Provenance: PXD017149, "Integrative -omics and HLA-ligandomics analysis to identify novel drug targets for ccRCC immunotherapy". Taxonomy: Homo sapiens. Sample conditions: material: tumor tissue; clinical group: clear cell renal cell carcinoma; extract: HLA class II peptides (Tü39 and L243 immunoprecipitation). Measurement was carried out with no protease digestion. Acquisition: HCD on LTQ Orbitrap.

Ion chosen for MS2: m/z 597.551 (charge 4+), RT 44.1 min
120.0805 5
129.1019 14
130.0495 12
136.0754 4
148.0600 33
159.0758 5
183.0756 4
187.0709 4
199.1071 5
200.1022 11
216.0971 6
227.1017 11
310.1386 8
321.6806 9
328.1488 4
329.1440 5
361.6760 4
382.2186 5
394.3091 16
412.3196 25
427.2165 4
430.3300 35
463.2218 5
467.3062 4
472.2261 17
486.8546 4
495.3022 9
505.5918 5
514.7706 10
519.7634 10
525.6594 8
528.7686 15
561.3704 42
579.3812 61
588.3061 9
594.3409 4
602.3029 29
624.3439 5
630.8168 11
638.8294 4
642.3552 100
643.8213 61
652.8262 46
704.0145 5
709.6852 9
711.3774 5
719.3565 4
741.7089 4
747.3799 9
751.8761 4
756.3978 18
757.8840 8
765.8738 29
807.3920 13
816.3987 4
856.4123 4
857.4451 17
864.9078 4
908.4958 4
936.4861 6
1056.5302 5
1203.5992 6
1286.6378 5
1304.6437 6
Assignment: AQEPHRHSIFTPETNPRAGLE
Estimated confidence: confident, 99%
Also possible: none in contention
PTMs: none; Explained intensity: 64%; Bonds covered: 13 of 20; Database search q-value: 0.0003; Source protein: Plasminogen (PLG, P00747); Stretches of unproven order: A1-Q2, P4-R6, P12-E13, P16-G19
Annotation: 120.0805 -> Imm-F | 130.0495 -> y1-H2O | 148.0600 -> y1 | 183.0756 -> b2-NH3 | 199.1071 -> internal-TP | 200.1022 -> b2 | 216.0971 -> internal-TN | 227.1017 -> internal-EP | 310.1386 -> internal-TPE-H2O | 321.6806 -> y6 2+ | 328.1488 -> internal-TPE | 329.1440 -> b3 | 382.2186 -> internal-PRAG | 463.2218 -> b8-H2O 2+ | 472.2261 -> b8 2+ | 495.3022 -> internal-PRAGL | 519.7634 -> b9-H2O 2+ | 528.7686 -> b9 2+ | 602.3029 -> b10 2+ | 624.3439 -> y6-H2O | 642.3552 -> y6 | 643.8213 -> b11-H2O 2+ | 652.8262 -> b11 2+ | 709.6852 -> b19 3+ | 719.3565 -> b6 | 747.3799 -> b20 3+ | 756.3978 -> y7 | 765.8738 -> b13 2+ | 807.3920 -> b14-H2O 2+ | 816.3987 -> b14 2+ | 856.4123 -> b7 | 857.4451 -> y8 | 864.9078 -> b15-NH3 2+ | 1056.5302 -> b9 | 1203.5992 -> b10 | 1286.6378 -> b11-H2O | 1304.6437 -> b11